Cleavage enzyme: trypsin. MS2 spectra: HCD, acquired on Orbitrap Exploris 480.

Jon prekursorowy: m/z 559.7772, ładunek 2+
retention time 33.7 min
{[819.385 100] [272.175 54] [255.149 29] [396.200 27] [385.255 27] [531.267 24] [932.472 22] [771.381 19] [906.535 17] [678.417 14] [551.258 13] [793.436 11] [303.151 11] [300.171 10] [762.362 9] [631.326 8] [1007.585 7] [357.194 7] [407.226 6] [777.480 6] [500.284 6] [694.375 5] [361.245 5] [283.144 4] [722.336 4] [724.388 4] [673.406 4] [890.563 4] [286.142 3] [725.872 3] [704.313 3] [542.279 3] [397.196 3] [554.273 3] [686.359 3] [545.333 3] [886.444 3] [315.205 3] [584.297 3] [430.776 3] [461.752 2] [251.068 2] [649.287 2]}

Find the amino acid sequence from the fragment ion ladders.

The precursor appears at m/z 559.7772 with charge 2+; its neutral mass is 1117.540 Da.

From a start of water plus a proton (19.018), the y ions read from the C-terminal end:
y2 272.175: +253.157 = maybe P + R; order not shown
y3 385.255: +113.080 = L/I
y4 500.284: +115.029 = D
y5 631.326: +131.042 = M
y6 762.362: +131.036 = M
y7 819.385: +57.023 = G
y8 932.472: +113.087 = L/I
Delta (MH+ - last y): 186.08 = W

b series, read from the N-terminus, starting from a proton (1.007):
b2 300.171: +299.164 = maybe L/I + W; order not shown
b3 357.194: +57.023 = G

Reading, N- to C-terminus: WLGMMDL[253.157 Da] (unresolved stretches are given as masses). Read L as L or I.

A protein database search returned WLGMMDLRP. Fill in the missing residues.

RP accounts for the 253.157 gap (calc. 253.154).
Peptide mass: 1117.541 Da (calculated).

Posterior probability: 0.99
Annotated peaks: 819.385 (y7); 272.175 (y2); 255.149 (y2-NH3); 385.255 (y3); 932.472 (y8); 551.258 (prec-NH3^2); 300.171 (b2); 762.362 (y6); 631.326 (y5); 357.194 (b3); 500.284 (y4)